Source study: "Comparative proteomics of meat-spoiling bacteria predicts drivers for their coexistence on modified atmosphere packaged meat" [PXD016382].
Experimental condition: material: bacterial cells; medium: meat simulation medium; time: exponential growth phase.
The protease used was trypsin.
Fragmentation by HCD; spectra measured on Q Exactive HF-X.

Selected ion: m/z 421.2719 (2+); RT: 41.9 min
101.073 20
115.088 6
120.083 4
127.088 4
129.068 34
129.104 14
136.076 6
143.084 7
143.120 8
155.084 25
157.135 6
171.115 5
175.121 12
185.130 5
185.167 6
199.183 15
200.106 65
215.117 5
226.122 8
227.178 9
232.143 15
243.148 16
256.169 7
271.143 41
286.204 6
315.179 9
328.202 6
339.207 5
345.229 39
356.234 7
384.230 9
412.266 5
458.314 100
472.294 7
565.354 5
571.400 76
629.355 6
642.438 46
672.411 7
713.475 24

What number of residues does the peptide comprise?
9 residues in total.

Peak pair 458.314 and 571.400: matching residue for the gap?
The observed gap, 113.086, agrees with the residue mass of leucine or isoleucine (L/I), 113.084.

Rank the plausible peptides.
GAAAIIIGR
How sure: 0.99

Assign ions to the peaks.
101.073,a2
115.088,int(AA-CO)
129.068,b2
143.084,int(AA)
143.120,int(IG-CO)
157.135,int(AI-CO)
171.115,int(IG)
175.121,y1
185.130,int(AI)
199.183,int(II-CO)
200.106,b3
215.117,y2-NH3
227.178,int(II)
232.143,y2
243.148,a4
256.169,int(AAI)
271.143,b4
286.204,y5++
328.202,y3-NH3
345.229,y3
356.234,a5
384.230,b5
412.266,p-H2O++
458.314,y4
571.400,y5
642.438,y6
713.475,y7